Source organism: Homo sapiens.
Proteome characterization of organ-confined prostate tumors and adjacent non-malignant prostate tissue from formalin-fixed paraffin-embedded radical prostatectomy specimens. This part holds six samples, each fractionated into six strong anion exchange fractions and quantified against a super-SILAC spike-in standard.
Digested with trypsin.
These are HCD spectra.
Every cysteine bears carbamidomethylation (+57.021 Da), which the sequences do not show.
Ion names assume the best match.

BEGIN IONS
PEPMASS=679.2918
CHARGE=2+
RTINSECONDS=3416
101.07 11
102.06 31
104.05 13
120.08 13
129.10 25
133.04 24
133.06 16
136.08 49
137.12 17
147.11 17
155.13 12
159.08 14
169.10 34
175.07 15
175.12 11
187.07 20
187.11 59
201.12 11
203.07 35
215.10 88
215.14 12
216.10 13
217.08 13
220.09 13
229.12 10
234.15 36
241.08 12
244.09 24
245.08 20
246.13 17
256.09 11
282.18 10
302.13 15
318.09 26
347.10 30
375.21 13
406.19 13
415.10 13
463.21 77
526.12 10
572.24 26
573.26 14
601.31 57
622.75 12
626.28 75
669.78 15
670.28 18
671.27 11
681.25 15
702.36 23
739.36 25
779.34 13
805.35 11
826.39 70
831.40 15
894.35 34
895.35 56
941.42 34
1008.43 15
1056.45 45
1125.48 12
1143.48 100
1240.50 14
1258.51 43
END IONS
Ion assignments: 147.11 y1, 234.15 y2, 406.19 y4, 463.21 y5, 626.28 y6, 739.36 y7, 826.39 y8, 941.42 y9, 1056.45 y10, 1143.48 y11, 572.24 y11^2, 1258.51 y12, 215.10 b2, 302.13 b3, 129.10 y1-18, 1125.48 y11-18, 1240.50 y12-18, 187.11 a2, 670.28 parent-18^2, 175.07 DS-28 internal, 201.12 SL internal, 203.07 DS internal, 318.09 DSN[Deamidated] internal, 136.08 Y immonium
Proposed peptides:
1. VDSN[Deamidated]DSLYGGDSK	near certain
Modified residues: deamidation on N4 | Calculated monoisotopic mass: 1356.5681 Da | Matched intensity: 56% | Cleavages seen: 11 of 12 | Protein: VPS35 endosomal protein-sorting factor-like (VPS35L, Q7Z3J2) | Measured neutral mass: 1356.569 Da